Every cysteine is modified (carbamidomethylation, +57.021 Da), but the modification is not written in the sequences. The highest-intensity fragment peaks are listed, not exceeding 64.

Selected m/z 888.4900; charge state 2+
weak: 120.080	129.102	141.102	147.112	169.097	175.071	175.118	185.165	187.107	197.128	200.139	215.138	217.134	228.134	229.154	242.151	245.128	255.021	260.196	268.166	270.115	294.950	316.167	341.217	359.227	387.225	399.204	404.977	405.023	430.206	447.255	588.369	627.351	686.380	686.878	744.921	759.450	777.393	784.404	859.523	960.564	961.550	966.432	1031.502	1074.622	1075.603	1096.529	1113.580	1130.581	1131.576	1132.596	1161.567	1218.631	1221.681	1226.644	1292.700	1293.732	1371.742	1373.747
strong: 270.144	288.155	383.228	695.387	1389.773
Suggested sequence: SSIVPAFNTGTITQVIK [0.90]
Modifications: none; Formula: C80H134N20O25; Calculated mass: 1774.9829 Da; Error: -9.8 ppm; Share of listed intensity explained: 73%; Backbone bonds with an ion: 10 of 16; From protein: AP-1 complex subunit gamma-1 (AP1G1, O43747); Observed mass: 1774.965 Da; Stretches of unproven order: P5-A6, G10-I12, T13-V15
Assigned peaks: immonium F (120.080), y1-H2O (129.102), internal PA-CO (141.102), y1 (147.112), internal PA (169.097), b2 (175.071), internal VP (197.128), internal QV-CO (200.139), internal TI (215.138), internal QV (228.134), y2 (260.196), internal VPA (268.166), b3-H2O (270.144), b3 (288.155), internal PAF (316.167), internal QVI (341.217), a4 (359.227), b4 (387.225), internal PAFN (430.206), y5 (588.369), y13-H2O++ (686.380), y13-NH3++ (686.878), y13++ (695.387), y14++ (744.921), y8 (859.523), y9 (960.564), y10 (1074.622), y11 (1221.681), y13 (1389.773)

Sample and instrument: The sample was taken from Homo sapiens. Fragmentation: HCD.